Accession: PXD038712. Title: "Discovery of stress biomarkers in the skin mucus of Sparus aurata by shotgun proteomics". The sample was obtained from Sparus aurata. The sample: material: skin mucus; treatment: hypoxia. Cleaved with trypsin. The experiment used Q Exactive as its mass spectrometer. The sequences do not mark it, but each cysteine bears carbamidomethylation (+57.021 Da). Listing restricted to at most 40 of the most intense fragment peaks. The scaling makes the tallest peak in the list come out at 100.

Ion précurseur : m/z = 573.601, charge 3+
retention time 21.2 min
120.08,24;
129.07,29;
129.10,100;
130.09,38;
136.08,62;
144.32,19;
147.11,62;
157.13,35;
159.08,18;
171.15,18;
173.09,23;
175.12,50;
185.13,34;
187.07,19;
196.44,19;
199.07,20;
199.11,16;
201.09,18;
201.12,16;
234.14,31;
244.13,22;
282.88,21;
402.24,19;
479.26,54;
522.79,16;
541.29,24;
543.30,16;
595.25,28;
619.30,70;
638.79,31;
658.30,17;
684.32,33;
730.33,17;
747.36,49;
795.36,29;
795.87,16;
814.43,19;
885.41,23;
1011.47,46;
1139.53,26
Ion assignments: 175.12 y(1) +R, 402.24 y(3) +VQ, 619.30 y(5) +GC, 747.36 y(6) +Q, 1011.47 y(8) +TY, 1139.53 y(9) +Q, 638.79 y(10) 2+ +H, 185.13 b(2) +IA, 730.33 y(6)-NH3, 157.13 a(2), 136.08 imm. Y
First choice: IAEEHQTYQGCVQR
Assignment confidence: 99%
Lower-ranked matches: none close
Mods: only the fixed ones
Formula: C71H111N23O25S
Matched intensity: 36%